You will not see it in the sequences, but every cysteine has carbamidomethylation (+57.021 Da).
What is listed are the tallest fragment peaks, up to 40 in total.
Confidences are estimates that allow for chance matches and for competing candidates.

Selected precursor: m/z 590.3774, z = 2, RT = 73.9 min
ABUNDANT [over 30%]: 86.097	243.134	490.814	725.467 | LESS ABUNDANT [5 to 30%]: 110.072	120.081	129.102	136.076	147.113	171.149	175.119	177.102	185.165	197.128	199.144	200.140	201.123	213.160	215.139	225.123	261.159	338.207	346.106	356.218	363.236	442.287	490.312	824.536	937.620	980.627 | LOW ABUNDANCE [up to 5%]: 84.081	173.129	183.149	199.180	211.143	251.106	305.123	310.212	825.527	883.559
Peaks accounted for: y6 725.467, imm L/I 86.097, b2 243.134, a2 215.139, b3 356.218, y6(2+) 363.236, y7 824.536, b3-H2O 338.207, int(LV-CO) 185.165, y8 937.620, int(LV) 213.160, y1 175.119, int(VP) 197.128, b2-H2O 225.123, int(LVP) 310.212, int(PL-CO) 183.149, int(PL) 211.143
Ranked matches:
1. ELLVPLNILR (90%)
Modified residues: none; Mass error: +1.3 ppm; Bonds covered: 4 of 9; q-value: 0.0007

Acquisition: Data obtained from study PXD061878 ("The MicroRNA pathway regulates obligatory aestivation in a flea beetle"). Biological source: Psylliodes chrysocephalus. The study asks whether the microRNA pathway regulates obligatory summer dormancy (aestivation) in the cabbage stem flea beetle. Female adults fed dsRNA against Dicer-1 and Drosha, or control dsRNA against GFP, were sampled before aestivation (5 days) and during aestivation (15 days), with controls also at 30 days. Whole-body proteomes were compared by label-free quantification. The sample: material: whole body, adult females (pool of 4). The protease used was trypsin. MS/MS on Q Exactive, fragmentation by HCD.